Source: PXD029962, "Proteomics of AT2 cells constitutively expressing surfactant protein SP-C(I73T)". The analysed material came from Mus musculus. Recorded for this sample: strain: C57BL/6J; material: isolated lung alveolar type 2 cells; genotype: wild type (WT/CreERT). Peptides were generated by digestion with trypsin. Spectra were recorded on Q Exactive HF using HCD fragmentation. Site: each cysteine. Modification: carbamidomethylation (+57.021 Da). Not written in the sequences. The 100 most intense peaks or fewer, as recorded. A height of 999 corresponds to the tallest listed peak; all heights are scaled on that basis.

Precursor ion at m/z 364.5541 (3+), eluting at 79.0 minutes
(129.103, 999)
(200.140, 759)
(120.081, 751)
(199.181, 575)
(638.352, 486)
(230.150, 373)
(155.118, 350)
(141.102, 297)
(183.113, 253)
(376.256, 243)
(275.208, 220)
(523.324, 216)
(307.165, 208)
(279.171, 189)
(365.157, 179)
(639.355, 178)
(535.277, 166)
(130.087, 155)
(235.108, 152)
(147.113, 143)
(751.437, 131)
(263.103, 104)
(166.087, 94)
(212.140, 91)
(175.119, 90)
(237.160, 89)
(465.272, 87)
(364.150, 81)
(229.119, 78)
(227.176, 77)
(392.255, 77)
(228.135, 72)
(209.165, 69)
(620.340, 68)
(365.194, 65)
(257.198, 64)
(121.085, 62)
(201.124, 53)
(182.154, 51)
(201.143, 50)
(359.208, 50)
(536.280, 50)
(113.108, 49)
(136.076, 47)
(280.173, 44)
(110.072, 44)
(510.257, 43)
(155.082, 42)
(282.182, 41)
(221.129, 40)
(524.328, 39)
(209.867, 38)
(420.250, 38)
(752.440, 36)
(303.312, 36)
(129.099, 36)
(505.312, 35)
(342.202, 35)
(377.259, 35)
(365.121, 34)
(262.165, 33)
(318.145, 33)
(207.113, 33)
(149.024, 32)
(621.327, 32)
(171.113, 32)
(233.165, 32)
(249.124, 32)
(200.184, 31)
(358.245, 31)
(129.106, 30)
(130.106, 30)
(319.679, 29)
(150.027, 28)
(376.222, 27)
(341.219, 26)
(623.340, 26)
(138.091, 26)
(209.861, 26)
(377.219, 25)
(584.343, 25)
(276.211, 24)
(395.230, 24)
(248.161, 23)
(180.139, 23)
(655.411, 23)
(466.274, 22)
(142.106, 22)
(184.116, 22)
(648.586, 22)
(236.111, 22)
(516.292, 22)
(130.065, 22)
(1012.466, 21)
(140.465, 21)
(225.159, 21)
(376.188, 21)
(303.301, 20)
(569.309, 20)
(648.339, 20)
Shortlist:
1. NILIDFTKK (very high)
Elemental formula: C51H86N12O14
Theoretical neutral mass: 1090.6386 Da
Measured neutral mass: 1090.640 Da
Order not shown by the fragments: N1-I2
Ion assignments:
y1	147.11
y2	275.21
y3	376.26
y4	523.32
y4++	262.17
y5	638.35
y5++	319.68
y6	751.44
y6++	376.22
b2	228.14
b3	341.22
y1-H2O	129.10
y1-NH3	130.09
y2-H2O	257.20
y3-H2O	358.25
y4-H2O	505.31
y5-H2O	620.34
y5-NH3	621.33
a2	200.14
int LID	342.20
int FTK-H2O	359.21
int DFT	364.15
int IDF	376.19
int FTK	377.22
F immonium	120.08
F immonium iso1	121.09
a2 iso1	201.14
y2 iso1	276.21
y3 iso1	377.26
y4 iso1	524.33
y5 iso1	639.36
y6 iso1	752.44